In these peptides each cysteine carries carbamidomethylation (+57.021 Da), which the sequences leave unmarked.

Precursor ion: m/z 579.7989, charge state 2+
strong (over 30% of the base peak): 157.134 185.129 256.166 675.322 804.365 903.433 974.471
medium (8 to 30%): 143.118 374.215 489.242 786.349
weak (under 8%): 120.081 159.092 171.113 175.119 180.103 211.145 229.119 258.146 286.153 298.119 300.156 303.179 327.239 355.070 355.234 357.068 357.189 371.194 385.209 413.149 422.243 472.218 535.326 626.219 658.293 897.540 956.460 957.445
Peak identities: 175.119 [y1]; 303.179 [y2]; 374.215 [y3]; 489.242 [y4]; 675.322 [y5]; 804.365 [y6]; 903.433 [y7]; 974.471 [y8]; 185.129 [b2]; 256.166 [b3]; 355.234 [b4]; 286.153 [y2-17]; 357.189 [y3-17]; 472.218 [y4-17]; 658.293 [y5-17]; 786.349 [y6-18]; 956.460 [y8-18]; 957.445 [y8-17]; 157.134 [a2]; 327.239 [a4]; 143.118 [int AV-28]; 171.113 [int AV]; 229.119 [int VE]; 300.156 [int AVE]; 159.092 [Imm-W]
Putative peptide: AIAVEWDAQR
P(correct): 0.99
Runners-up: n/a
Chemical formula: C51H79N15O16; Monoisotopic mass: 1157.5829 Da; Precursor mass error: +0.3 ppm; Matched intensity: 95%; Bonds covered: 8 of 9; Source protein: ATP synthase mitochondrial F1 complex assembly factor 2 (LOC113493295, A0A7E5VFC0); Location: 74-83; Species: Trichoplusia ni; Measured neutral mass: 1157.583 Da; Order not fixed by the main ion series: A1-I2

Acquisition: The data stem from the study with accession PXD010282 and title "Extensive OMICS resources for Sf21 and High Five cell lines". Organisms in this study: Spodoptera frugiperda and Trichoplusia ni. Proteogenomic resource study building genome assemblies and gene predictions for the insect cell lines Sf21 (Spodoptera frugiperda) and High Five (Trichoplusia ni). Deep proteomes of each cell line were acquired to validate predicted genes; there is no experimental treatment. The sample: strain: High Five; material: cells; extract: tryptic peptides, high pH reversed-phase prefractionated; method: MaxQuant Andromeda peak list, HCD FTMS. Peptides were produced with trypsin as the protease. Fragment peaks have been charge-reduced to 1+ wherever their charge could be determined.